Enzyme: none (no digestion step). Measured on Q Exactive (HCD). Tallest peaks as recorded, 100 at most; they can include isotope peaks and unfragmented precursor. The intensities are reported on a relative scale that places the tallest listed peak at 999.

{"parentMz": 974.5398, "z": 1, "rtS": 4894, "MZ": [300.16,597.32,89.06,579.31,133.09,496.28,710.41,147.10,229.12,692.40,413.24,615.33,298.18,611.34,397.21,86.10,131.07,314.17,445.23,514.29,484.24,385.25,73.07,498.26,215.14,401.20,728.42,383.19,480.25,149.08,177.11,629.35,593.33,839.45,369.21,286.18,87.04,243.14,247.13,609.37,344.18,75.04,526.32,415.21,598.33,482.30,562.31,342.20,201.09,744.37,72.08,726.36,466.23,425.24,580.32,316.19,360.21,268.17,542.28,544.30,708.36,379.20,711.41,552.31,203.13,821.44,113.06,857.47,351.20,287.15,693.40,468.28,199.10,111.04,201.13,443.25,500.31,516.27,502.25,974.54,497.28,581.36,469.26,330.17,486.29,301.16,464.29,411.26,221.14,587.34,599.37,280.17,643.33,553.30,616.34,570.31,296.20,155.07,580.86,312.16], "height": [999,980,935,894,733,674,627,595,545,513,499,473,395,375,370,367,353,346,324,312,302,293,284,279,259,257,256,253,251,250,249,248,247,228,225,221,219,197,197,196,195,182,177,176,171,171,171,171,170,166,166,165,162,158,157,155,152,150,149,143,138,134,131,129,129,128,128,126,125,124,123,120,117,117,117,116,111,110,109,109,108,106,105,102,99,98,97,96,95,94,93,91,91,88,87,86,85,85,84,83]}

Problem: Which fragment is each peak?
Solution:
ion	m/z
b3	300.16
b6-H2O	597.32
b5-H2O	496.28
b7-H2O	710.41
b2	229.12
b4	413.24
b6	615.33
internal LTT-H2O	298.18
imm(L/I)	86.10
internal EAL	314.17
internal TTLE	445.23
b5	514.29
a4	385.25
b7	728.42
b8-H2O	839.45
internal ALT	286.18
y2	247.13
internal TLE	344.18
b6-H2O 13C	598.33
y5	562.31
y3-H2O	342.20
imm(V)	72.08
internal LTT	316.19
y3	360.21
internal ALT-H2O	268.17
y5-H2O	544.30
b7-H2O 13C	711.41
b8	857.47
a2	201.13
y4-H2O	443.25
precursor	974.54
b5-H2O 13C	497.28
a5	486.29
b3 13C	301.16
a6	587.34
b6 13C	616.34

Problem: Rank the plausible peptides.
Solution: VEALTTLEV
How sure: 0.99